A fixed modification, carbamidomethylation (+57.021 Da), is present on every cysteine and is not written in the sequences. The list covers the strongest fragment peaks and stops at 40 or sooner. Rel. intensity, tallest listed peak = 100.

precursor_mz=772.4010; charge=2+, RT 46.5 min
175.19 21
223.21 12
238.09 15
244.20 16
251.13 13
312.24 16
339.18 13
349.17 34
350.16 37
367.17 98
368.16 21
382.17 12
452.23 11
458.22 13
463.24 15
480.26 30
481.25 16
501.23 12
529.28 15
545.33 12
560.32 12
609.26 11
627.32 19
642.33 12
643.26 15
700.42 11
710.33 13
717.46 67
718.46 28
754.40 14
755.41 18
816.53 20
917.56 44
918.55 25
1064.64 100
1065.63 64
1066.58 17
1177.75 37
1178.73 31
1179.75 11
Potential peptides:
- DNHLFTVPSTAVSR (90%)
Elemental formula: C67H106N20O22; Explained intensity: 77%; Bonds covered: 6 of 13; Protein: DUF2779 domain-containing protein (Tb11.02.4660, Q384Y7); Protein positions: 544-557; Taxon: Trypanosoma brucei; Measured neutral mass: 1542.787 Da
Assignments:
  175.19 y1
  717.46 y7
  816.53 y8
  917.56 y9
  1064.64 y10
  1177.75 y11
  367.17 b3
  480.26 b4
  627.32 b5
  244.20 y2-H2O
  349.17 b3-H2O
  350.16 b3-NH3
  463.24 b4-NH3
  609.26 b5-H2O
  710.33 b6-H2O
  339.18 a3
  452.23 a4
  700.42 a6 or y7-NH3
  368.16 b3 iso1
  718.46 y7 iso1
  918.55 y9 iso1
  1065.63 y10 iso1
  1178.73 y11 iso1

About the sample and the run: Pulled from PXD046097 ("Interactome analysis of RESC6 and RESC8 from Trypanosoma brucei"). Organism of origin: Trypanosoma brucei. The study asks how the organizer protein RESC14 shapes protein interactions within the RNA editing substrate binding complex in Trypanosoma brucei mitochondria. RESC6 and RESC8 were TurboID-tagged in a RESC14 RNAi background, biotinylated mitochondrial proteins were pulled down with streptavidin, and the parental 29-13 cells served as the negative control. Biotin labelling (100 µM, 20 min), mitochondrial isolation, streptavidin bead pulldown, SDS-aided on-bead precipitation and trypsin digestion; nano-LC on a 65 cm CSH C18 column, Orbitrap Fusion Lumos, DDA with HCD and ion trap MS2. The sample: strain: procyclic form 29-13; material: mitochondrial extract; extract: streptavidin pulldown of biotinylated proteins; genotype: RESC8-TurboID, RESC14 RNAi. The digestion used trypsin. The mass spectrometer used was Orbitrap Fusion Lumos, with HCD as the fragmentation method. Fragment masses are of low resolution, good to about 0.5 m/z.